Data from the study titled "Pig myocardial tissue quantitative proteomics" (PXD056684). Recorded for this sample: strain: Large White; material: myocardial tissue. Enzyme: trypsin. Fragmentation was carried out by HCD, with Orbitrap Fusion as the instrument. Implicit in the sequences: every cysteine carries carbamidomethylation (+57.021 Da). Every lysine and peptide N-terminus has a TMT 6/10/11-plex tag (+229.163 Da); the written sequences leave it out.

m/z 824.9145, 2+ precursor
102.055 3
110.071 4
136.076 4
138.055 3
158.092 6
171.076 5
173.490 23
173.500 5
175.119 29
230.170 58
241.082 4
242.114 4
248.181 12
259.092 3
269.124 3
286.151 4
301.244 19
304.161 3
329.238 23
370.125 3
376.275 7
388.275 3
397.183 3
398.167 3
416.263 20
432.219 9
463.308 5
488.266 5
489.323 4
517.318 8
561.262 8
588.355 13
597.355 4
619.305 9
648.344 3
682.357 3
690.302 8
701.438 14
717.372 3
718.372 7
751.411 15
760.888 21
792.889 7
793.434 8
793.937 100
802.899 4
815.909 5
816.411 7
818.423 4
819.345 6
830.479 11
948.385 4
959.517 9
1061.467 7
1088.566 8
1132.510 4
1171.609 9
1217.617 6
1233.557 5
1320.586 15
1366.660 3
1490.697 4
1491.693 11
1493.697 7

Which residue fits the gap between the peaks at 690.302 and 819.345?
The interval measures 129.043 and matches glutamate (E), residue mass 129.043.

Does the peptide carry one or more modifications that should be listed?
No modifications to list.

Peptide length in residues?
Residues: 12.

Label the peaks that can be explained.
imm E 102.06 | y1-NH3 158.09 | y1 175.12 | intact tag 230.17 | int(EE-H2O) 241.08 | int(EE) 259.09 | y2-H2O 286.15 | a1 301.24 | y2 304.16 | b1 329.24 | a2 388.28 | y3 432.22 | a3 489.32 | b3 517.32 | y4 561.26 | b4 588.36 | y5 690.30 | b5 701.44 | precursor-H2O^2 815.91 | precursor-H2O^2 M+1 816.41 | y6 819.35 | b6 830.48 | y7 948.39 | b7 959.52 | y8 1061.47 | b8 1088.57 | y9 1132.51 | b9 1217.62 | y10 1233.56 | y11 1320.59

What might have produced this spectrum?
VSTALEEEEQER (confidence 0.99)

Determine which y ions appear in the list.
y1, y2, y3, y4, y5, y6, y7, y8, y9, y10 and y11.

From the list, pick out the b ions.
b1, b3, b4, b5, b6, b7, b8 and b9.

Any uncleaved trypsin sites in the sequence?
None.

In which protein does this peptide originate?
Myomesin 2 (MYOM2, A0A8D1E6J6), residues 88 to 99 (not unique: other genes encoding it, 1).